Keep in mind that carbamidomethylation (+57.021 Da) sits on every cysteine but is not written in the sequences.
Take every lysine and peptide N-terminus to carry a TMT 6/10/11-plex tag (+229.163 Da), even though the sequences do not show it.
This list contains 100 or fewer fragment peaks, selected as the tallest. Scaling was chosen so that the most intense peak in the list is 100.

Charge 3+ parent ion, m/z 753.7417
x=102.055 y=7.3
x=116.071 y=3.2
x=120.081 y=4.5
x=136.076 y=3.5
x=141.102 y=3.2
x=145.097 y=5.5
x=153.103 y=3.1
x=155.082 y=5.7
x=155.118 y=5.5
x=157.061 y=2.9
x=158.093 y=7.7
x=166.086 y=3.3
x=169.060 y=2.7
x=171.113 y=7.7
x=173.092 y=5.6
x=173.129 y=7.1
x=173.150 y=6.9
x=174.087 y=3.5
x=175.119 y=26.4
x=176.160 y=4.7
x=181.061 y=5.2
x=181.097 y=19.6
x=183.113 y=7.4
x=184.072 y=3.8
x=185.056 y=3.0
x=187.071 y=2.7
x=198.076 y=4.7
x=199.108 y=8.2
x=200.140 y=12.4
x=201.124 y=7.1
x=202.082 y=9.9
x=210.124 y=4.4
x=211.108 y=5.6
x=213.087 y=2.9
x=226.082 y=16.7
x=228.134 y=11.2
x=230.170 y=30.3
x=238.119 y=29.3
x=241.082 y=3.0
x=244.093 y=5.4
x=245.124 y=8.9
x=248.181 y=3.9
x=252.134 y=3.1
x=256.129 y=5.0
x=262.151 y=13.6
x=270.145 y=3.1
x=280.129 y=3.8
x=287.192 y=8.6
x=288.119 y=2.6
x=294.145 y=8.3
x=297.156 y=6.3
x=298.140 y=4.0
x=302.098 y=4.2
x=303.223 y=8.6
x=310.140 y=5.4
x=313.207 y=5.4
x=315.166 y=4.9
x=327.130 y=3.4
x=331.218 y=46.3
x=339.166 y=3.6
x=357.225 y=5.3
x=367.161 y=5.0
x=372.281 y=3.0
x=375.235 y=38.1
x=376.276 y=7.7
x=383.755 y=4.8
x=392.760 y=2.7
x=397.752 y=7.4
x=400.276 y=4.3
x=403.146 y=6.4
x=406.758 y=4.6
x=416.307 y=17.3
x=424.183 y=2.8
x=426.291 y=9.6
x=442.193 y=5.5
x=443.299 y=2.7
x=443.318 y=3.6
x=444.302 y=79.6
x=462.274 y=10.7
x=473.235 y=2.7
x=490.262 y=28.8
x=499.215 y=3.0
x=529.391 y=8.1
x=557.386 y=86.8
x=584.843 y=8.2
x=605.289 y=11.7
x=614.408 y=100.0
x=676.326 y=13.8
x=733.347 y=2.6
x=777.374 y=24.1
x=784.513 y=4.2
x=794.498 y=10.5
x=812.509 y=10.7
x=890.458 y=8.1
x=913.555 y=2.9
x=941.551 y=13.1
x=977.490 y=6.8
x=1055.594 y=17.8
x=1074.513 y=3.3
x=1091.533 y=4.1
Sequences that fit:
* TILGPTENINSITADDISR [confident]
Modified residues: only the fixed ones
Elemental formula: C93[13C]4H164N25[15N]O35
Calculated monoisotopic mass: 2258.1957 Da
Error: +3.4 ppm
Intensity explained: 82%
Bonds covered: 17 of 18
Observed mass: 2258.203 Da
Ions assigned: 102.06 immonium E, 145.10 internal TA-28, 155.08 internal GP, 158.09 y1-17, 171.11 internal LG, 173.09 internal TA, 173.13 internal SI-28, 174.09 internal NS-28, 175.12 y1, 181.10 internal PT-18, 183.11 internal SI-18, 184.07 internal NS-18, 187.07 internal AD, 199.11 internal PT, 200.14 internal NI-28, 201.12 internal SI, 202.08 internal NS, 226.08 internal EN-18, 228.13 internal NI, 230.17 intact tag, 238.12 internal GPT-18, 244.09 internal EN, 245.12 y2-17, 256.13 internal GPT, 262.15 y2, 288.12 internal TAD, 294.15 y5-18^2, 297.16 internal INS-18, 302.10 internal ADD, 303.22 a1, 315.17 internal INS, 331.22 b1, 357.23 y3-18, 375.24 y3, 403.15 internal TADD, 416.31 a2, 426.29 b2-18, 442.19 internal PTEN, 444.30 b2, 473.24 y4-17, 490.26 y4, 529.39 a3, 557.39 b3, 605.29 y5, 614.41 b4, 676.33 y6, 777.37 y7, 784.51 a6, 794.50 b6-18, 812.51 b6, 890.46 y8, 913.56 a7, 941.55 b7, 977.49 y9, 1055.59 b8, 1074.51 y10-17, 1091.53 y10

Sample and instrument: Species: Emiliania huxleyi. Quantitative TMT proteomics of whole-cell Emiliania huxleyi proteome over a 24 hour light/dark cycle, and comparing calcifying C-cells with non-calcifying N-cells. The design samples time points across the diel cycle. Proteolysis: trypsin. The fragmentation method was HCD, and the measurements were made on Q Exactive HF.